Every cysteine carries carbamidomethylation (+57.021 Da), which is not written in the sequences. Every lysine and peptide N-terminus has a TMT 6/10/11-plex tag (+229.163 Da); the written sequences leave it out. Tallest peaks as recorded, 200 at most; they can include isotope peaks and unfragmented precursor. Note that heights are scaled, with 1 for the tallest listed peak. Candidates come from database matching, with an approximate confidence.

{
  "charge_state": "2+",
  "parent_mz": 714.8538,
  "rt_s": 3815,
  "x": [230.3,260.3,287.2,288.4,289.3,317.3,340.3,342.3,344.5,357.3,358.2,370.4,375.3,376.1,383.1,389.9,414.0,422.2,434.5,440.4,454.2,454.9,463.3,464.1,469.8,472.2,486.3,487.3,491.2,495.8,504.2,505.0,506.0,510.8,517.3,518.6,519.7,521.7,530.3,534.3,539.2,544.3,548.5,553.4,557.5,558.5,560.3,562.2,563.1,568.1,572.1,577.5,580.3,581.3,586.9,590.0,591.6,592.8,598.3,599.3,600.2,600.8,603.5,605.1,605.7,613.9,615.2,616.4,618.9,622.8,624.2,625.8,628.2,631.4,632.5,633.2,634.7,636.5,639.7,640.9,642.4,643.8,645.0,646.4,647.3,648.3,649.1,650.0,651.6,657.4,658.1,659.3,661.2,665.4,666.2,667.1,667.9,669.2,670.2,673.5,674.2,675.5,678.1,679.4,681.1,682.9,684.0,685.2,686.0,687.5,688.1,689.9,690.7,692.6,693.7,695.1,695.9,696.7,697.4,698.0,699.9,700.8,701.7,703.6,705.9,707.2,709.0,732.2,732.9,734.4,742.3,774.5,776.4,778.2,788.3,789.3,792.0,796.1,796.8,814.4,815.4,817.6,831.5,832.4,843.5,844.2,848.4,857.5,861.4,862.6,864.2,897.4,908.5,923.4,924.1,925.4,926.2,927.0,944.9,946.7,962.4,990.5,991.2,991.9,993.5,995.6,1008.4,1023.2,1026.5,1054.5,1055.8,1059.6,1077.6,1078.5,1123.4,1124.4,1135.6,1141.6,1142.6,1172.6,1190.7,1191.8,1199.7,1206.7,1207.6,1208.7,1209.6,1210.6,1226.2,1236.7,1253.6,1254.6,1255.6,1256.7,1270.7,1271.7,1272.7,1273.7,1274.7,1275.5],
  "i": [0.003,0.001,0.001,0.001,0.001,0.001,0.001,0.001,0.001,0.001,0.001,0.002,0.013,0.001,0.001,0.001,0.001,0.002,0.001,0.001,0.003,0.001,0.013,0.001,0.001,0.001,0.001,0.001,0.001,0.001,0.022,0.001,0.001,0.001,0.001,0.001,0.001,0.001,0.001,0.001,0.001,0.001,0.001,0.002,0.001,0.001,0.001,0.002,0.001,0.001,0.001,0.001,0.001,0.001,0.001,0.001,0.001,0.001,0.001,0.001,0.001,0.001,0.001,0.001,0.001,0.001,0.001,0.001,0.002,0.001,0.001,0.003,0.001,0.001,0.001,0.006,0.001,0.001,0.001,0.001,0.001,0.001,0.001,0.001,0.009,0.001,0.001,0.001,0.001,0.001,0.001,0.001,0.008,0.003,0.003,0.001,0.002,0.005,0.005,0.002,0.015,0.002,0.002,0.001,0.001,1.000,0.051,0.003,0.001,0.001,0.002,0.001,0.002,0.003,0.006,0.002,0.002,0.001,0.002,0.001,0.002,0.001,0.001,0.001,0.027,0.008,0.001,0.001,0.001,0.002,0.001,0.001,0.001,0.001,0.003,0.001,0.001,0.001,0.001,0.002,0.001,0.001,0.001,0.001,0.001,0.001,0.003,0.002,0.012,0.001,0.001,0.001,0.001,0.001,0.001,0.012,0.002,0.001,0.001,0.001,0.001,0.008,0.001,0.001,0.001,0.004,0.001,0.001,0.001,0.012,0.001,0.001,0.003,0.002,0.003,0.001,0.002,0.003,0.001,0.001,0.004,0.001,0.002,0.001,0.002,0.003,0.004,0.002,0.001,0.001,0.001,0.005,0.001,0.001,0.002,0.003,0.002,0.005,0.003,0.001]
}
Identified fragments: 504.2 (y4), 705.9 (precursor-H2O^2)
Putative peptide: GM[Oxidation]FNTEESIR
Match probability: 60%
Alternatives: anything else (40%)

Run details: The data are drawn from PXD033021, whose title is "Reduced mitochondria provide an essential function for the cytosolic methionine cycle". In terms of species, the sample is from Paratrimastix pyriformis. Recorded for this sample: material: cells; tmt channels: differential centrifugation subcellular fractions (LOPIT). Proteolytic enzyme: trypsin. The instrument in this experiment was Orbitrap Fusion; ions were fragmented by CID. MS2 resolution: low (0.5 m/z tolerance).